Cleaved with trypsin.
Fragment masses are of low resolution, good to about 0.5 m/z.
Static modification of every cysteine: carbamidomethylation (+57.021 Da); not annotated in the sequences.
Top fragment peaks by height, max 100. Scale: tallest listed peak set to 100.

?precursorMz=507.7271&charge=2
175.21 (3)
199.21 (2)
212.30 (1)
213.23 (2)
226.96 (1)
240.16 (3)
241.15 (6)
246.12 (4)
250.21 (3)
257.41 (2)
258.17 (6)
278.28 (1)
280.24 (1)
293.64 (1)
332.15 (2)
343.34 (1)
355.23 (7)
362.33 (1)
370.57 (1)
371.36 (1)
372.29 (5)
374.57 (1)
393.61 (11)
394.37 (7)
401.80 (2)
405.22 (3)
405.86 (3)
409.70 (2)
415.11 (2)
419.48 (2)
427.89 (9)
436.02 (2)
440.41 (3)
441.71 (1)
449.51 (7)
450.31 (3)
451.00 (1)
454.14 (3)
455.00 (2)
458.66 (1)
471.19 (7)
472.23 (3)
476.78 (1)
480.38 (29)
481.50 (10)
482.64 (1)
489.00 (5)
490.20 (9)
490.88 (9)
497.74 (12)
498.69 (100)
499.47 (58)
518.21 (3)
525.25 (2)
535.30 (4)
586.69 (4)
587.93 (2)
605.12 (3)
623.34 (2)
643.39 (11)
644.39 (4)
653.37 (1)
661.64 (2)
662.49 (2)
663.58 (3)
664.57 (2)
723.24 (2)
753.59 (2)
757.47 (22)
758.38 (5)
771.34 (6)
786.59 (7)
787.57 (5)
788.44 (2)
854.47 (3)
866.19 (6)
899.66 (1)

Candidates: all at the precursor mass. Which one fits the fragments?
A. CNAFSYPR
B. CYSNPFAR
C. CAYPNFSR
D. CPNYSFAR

The answer is D. Matched b and y fragment ions: 4 for A, 7 for B, 5 for C and 12 for D.

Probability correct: 99%
Labelled peaks: 175.21 y(1)+, 240.16 b(2)-H2O+, 246.12 y(2)+, 258.17 b(2)+, 355.23 b(3)-NH3+, 372.29 b(3)+, 427.89 y(7)++, 480.38 y(4)+, 481.50 y(4)+ 13C, 498.69 prec-H2O++, 518.21 b(4)-NH3+, 535.30 b(4)+, 643.39 y(5)+, 644.39 y(5)+ 13C, 757.47 y(6)+, 758.38 y(6)+ 13C, 854.47 y(7)+